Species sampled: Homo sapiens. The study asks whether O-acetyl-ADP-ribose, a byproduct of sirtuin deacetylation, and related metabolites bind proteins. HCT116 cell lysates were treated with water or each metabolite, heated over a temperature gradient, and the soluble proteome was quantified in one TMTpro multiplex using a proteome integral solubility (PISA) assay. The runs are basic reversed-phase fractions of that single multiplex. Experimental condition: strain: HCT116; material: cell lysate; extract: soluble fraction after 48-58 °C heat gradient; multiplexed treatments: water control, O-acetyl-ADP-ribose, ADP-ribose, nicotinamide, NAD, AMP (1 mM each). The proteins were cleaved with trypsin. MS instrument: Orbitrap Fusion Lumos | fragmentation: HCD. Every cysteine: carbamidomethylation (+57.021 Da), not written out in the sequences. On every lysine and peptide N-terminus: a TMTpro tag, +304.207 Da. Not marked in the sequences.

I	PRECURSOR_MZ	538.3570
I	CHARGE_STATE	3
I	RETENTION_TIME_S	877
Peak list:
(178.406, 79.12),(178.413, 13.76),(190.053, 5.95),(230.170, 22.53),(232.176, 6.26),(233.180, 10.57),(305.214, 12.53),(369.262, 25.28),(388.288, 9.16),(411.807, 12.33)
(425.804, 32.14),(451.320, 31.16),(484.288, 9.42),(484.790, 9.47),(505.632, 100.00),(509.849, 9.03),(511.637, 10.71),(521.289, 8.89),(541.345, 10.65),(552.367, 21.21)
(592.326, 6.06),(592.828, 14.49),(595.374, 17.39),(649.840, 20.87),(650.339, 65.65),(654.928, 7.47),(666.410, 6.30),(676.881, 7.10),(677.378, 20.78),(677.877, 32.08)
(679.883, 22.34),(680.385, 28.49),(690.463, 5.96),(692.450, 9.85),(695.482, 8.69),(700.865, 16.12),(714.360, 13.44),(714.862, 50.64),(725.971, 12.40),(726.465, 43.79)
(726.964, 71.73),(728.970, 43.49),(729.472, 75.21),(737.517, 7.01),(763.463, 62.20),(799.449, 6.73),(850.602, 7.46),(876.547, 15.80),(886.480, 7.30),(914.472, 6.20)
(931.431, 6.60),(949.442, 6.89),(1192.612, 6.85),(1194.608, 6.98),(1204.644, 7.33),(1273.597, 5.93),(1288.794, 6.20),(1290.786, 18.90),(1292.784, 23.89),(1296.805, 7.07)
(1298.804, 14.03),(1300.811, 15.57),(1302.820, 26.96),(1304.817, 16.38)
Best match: KLPAGSK
Assignment confidence: high
Mods: only the fixed ones; Formula: C55[13C]21H132N12[15N]6O18; Calculated monoisotopic mass: 1612.0494 Da; Precursor mass error: -0.1 ppm; Matched intensity: 17%; Bonds covered: 5 of 6; Taxon: Homo sapiens; Neutral mass: 1612.049 Da
Labelled peaks: intact tag at 305.21, b1++ at 369.26, b2++ at 425.80, y1+ at 451.32, b4++ at 509.85, y3+ at 595.37, y4+ at 666.41, b1+ at 737.52, y5+ at 763.46, b2+ at 850.60, y6+ at 876.55